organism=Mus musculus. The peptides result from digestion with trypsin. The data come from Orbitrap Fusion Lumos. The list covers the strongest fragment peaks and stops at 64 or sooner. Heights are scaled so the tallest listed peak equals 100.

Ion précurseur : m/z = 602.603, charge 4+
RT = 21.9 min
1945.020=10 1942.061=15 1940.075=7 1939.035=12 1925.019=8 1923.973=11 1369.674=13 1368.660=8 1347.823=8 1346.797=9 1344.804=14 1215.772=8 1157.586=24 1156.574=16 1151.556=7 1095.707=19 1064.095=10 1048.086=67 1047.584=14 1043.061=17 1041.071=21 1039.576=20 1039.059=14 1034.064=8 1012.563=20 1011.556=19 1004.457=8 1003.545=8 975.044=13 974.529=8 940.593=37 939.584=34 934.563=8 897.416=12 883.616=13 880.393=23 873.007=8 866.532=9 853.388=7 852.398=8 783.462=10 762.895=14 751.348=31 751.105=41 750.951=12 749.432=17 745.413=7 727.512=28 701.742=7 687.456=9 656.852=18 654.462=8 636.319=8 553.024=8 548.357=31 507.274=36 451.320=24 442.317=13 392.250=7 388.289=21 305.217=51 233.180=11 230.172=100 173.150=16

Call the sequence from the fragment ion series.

For the precursor at m/z 602.603 in charge state 4+, the neutral mass is 2406.383 Da.

Start at 19.018 (water plus a proton) and follow the y series from the C-terminus:
y1 451.320: +432.302 = K(+304.21)
y2 883.616: +432.296 = K(+304.21)
y4 1095.707: +212.091 = tentatively D + P, order unknown
From the last y ion up to MH+: 1311.68 = residues not identified by this step

b fragments, read from the N-terminus, starting with one proton (1.007):
b1 392.250: +391.243 = S with the terminal +304.21
b2 507.274: +115.024 = D
b3 636.319: +129.045 = E
b4 751.348: +115.029 = D
b5 880.393: +129.045 = E

From b 880.393, y 1095.707 and the neutral mass: 432.30 = K(+304.21)

What the steps support is (tmtpro)-SDEDEK(tmtpro)<gap 212.091>K(tmtpro)K(tmtpro); they leave the rest open.

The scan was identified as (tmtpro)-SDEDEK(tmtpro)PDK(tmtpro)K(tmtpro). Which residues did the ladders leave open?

212.091 = PD (calculated 212.080)
Whole peptide: calculated 2406.375 Da, measured 2406.383.

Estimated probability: 0.99
Fragment annotation: 451.320 y(1) +K(tmtpro), 883.616 y(2) +K(tmtpro), 442.317 y(2)++, 1095.707 y(4) +PD, 548.357 y(4)++, 553.024 y(6)+++ +EK(tmtpro), 392.250 b(1) +(tmtpro)-S, 507.274 b(2) +D, 636.319 b(3) +E, 751.348 b(4) +D, 880.393 b(5) +E, 656.852 b(6)++ +K(tmtpro), 762.895 b(8)++ +PD, 1940.075 b(9)-NH3, 852.398 a(5), 305.217 cleaved tag